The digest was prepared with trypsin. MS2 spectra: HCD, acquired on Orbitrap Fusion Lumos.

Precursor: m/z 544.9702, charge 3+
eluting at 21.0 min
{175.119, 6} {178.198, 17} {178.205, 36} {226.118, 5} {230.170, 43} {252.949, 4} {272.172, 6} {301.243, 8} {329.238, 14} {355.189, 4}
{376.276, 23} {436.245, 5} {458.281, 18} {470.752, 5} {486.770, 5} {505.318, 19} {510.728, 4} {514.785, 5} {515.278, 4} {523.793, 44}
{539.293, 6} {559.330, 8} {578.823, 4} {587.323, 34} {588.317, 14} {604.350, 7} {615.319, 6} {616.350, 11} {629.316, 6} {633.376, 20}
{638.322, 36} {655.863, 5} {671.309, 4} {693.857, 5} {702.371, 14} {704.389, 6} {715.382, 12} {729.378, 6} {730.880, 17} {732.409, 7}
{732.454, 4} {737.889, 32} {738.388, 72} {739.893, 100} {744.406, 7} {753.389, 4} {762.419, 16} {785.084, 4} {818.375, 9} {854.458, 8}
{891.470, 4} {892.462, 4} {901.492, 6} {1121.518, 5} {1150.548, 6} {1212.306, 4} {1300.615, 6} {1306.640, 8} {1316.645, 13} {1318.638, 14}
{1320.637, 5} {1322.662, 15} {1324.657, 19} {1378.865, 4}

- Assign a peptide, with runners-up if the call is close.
  [TMT6plex]-VEEQREQEK[TMT6plex] (prob. 99%)

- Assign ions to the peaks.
  230.17 is intact tag, 301.24 is a1+, 329.24 is b1+, 376.28 is y1+, 436.25 is b5++, 458.28 is b2+, 505.32 is y2+, 514.79 is y6-H2O++, 515.28 is y6-NH3++, 523.79 is y6++, 539.29 is p-NH3+++, 559.33 is a3+, 587.32 is b3+, 588.32 is y7++, 616.35 is y3-NH3+, 629.32 is b8++, 633.38 is y3+, 715.38 is b4+, 744.41 is y4-H2O+, 762.42 is y4+, 854.46 is b5-NH3+, 901.49 is y5-NH3+

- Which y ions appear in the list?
  y1, y2, y3, y4, y6 and y7.

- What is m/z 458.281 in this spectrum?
  m/z 458.281 is assigned as b2+, that is, the first 2 residues (VE), charge 1+.

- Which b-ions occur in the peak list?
  b1, b2, b3, b4, b5 and b8.